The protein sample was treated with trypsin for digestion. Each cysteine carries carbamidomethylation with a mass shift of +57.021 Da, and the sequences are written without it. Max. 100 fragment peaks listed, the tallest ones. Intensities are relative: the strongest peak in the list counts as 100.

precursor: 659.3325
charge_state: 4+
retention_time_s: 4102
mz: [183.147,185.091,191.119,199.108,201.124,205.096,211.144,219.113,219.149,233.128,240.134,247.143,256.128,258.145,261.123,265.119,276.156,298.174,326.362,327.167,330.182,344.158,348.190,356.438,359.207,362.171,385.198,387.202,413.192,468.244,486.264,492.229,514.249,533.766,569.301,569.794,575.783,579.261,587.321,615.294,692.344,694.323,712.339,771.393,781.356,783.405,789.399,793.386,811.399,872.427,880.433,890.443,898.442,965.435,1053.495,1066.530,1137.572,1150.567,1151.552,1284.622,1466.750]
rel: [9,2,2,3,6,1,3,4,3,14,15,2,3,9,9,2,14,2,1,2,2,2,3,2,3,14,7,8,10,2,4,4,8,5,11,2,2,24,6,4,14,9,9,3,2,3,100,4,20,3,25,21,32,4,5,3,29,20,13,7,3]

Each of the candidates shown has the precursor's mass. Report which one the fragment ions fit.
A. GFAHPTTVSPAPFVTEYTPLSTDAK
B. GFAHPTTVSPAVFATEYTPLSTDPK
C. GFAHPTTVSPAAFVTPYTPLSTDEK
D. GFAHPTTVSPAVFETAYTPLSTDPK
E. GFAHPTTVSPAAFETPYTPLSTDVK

C.

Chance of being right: 0.99
Marked peaks: 789.399 -> y7 | 898.442 -> b9 | 1137.572 -> b12 | 880.433 -> b9-H2O | 579.261 -> y5 | 890.443 -> y8 | 811.399 -> b8 | 1150.567 -> y10 | 240.134 -> int PAA | 233.128 -> int PY-CO | 692.344 -> y6 | 276.156 -> y2 | 362.171 -> int TPY | 413.192 -> b4 | 261.123 -> int PY | 258.145 -> y2-H2O | 712.339 -> b7 | 694.323 -> b7-H2O | 514.249 -> int PLSTD | 387.202 -> int PAAF | 1284.622 -> b13 | 385.198 -> a4 | 587.321 -> int PAAFVT | 201.124 -> int TV | 533.766 -> b11(2+) | 1053.495 -> y9 | 219.113 -> int FA | 492.229 -> y4 | 793.386 -> b8-H2O | 1066.530 -> b11 | 1466.750 -> b15-H2O | 256.128 -> int SPA | 348.190 -> int FVT | 199.108 -> int PT | 211.144 -> int PL | 771.393 -> y7-H2O | 872.427 -> y8-H2O | 219.149 -> int FV-CO | 298.174 -> int VTP | 327.167 -> int SPAA | 575.783 -> y10(2+) | 185.091 -> int SP | 265.119 -> int YT | 344.158 -> int TPY-H2O | 247.143 -> int FV | 330.182 -> int FVT-H2O | 191.119 -> int FA-CO | 205.096 -> b2